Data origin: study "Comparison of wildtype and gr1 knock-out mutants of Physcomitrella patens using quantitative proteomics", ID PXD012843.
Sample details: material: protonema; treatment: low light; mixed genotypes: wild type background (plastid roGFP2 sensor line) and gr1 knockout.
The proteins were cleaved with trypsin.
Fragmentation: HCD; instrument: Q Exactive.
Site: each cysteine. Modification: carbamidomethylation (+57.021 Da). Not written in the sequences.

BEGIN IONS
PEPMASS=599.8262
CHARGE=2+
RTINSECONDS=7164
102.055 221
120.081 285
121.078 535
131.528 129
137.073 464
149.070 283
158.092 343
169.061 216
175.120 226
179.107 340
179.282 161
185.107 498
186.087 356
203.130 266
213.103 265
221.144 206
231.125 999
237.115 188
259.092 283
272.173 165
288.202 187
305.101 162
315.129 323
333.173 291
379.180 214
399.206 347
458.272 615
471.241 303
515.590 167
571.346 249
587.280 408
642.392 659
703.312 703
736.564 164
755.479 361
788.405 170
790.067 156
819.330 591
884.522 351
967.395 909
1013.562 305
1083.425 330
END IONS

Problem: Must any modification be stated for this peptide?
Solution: No modifications to list.

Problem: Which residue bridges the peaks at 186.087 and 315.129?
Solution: The gap equals 129.042 and corresponds to glutamate (E), which has a residue mass of 129.043.

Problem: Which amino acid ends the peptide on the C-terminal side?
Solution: It is arginine (R).

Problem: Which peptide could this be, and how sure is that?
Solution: NAEELAIPSVR
Match probability: 0.99
Also possible: none found

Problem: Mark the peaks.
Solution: y1 (175.120) | y4 (458.272) | y6 (642.392) | y7 (755.479) | y8 (884.522) | y9 (1013.562) | b2 (186.087) | b3 (315.129) | b2-NH3 (169.061) | a2 (158.092) | imm E (102.055)

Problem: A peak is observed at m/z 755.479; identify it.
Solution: m/z 755.479 represents y7, namely the last 7 residues (LAIPSVR), charge 1+.

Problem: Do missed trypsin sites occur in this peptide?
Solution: Missed cleavages: none.

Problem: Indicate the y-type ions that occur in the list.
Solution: y1, y4, y6, y7, y8 and y9.

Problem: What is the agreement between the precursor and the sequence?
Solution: With a calculated m/z of 599.8250, the error comes to +2.1 ppm.